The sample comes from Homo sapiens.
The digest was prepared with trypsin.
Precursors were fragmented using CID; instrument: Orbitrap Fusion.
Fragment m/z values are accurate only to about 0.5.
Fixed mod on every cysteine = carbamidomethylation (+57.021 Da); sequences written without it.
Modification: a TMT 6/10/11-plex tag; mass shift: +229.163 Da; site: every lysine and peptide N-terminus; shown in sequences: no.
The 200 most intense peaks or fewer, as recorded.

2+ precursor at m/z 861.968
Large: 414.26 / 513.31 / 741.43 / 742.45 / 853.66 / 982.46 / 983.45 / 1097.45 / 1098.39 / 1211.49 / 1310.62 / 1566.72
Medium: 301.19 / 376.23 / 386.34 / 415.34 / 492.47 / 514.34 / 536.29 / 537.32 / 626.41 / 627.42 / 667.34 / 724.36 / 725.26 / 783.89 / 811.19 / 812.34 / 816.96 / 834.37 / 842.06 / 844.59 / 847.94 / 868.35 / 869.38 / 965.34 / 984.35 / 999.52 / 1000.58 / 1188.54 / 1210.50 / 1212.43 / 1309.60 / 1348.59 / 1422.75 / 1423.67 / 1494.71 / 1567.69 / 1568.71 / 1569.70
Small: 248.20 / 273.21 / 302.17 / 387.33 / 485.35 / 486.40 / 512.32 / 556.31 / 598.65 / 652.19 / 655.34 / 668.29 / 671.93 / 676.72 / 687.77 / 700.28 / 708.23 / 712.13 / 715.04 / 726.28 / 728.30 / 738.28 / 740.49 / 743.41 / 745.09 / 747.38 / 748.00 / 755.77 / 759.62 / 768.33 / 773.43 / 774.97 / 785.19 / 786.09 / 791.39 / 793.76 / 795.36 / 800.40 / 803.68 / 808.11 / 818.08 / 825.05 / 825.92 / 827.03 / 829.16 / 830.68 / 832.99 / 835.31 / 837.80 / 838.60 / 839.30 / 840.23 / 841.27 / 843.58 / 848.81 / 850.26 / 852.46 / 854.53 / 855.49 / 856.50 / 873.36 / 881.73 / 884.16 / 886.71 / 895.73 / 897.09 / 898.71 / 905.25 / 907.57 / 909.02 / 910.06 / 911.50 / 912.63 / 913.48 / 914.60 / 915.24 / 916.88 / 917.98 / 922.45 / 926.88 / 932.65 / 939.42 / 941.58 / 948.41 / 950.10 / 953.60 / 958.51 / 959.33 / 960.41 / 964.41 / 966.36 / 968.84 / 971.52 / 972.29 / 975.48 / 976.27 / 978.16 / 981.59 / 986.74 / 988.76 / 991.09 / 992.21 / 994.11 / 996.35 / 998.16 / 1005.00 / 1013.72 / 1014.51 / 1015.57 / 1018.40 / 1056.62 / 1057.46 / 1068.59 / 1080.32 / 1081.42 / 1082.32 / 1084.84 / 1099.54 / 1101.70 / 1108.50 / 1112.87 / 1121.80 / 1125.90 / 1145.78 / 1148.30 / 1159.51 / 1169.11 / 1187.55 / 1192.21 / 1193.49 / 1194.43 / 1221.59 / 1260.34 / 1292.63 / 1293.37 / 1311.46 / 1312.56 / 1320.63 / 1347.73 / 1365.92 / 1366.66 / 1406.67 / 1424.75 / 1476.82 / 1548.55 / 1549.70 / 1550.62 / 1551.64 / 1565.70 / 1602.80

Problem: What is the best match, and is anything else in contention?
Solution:
* ALVIDNGSGMCK, probability 99%

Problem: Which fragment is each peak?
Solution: {"741.43": "b(5)", "982.46": "y(7)", "513.31": "b(3)", "414.26": "b(2)", "1097.45": "y(8)", "1210.50": "y(9)", "514.34": "b(3) isotope", "626.41": "b(4)", "301.19": "b(1)", "415.34": "b(2) isotope", "536.29": "y(2)", "1309.60": "y(10)", "724.36": "y(4)", "868.35": "y(6)", "376.23": "y(1)", "386.34": "a(2)", "667.34": "y(3)", "1422.75": "y(11)", "999.52": "b(8)", "965.34": "y(7)-NH3", "1056.62": "b(9)", "485.35": "a(3)", "855.49": "b(6)", "981.59": "b(8)-H2O", "273.21": "a(1)", "1193.49": "y(9)-NH3", "668.29": "y(3) isotope", "1292.63": "y(10)-NH3", "856.50": "b(6) isotope", "1057.46": "b(9) isotope", "1187.55": "b(10)", "1194.43": "y(9)-NH3 isotope", "964.41": "y(7)-H2O"}

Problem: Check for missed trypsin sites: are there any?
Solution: No missed sites.

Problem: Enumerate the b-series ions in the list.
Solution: b1, b2, b3, b4, b5, b6, b8, b9 and b10.